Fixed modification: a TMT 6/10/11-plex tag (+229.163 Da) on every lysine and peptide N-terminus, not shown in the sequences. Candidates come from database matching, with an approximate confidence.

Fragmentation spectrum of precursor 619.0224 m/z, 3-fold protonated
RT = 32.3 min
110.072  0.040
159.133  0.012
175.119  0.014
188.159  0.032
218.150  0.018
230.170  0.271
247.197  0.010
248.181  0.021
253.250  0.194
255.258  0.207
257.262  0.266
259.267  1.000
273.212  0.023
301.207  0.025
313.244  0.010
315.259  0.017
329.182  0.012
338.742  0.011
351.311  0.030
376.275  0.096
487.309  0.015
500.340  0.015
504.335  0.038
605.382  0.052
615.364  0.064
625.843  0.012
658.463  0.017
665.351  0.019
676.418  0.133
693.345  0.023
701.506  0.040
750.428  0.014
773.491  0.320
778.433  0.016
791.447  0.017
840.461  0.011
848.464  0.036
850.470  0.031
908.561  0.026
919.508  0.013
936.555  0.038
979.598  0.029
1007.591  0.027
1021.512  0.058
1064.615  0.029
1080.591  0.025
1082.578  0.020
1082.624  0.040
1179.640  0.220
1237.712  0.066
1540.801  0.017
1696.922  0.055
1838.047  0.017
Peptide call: AKDYAGDATQK
Chance of being right: 0.99
Modifications: only the fixed ones
Monoisotopic mass: 1854.0456 Da
Error: -0.1 ppm
Explained intensity: 37%
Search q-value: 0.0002
Observed mass: 1854.045 Da
Residues the ladder does not order: none
Peaks accounted for: y1 = 376.275 | y2 = 504.335 | y3 = 605.382 | y4 = 676.418 | y5 = 791.447 | y6 = 848.464 | y7 = 919.508 | b1 = 301.207 | b2 = 658.463 | b3 = 773.491 | b4 = 936.555 | b5 = 1007.591 | b6 = 1064.615 | b7 = 1179.640 | b8²⁺ = 625.843 | y2-NH3 = 487.309 | a1 = 273.212 | a4 = 908.561 | a5 = 979.598 | tag ion = 230.170

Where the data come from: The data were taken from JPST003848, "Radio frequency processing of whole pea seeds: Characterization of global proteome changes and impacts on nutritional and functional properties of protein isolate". This one is from Lathyrus oleraceus subsp. oleraceus. Recorded for this sample: material: seed protein isolate. Protease used: trypsin. Mass spectrometer used: Q Exactive.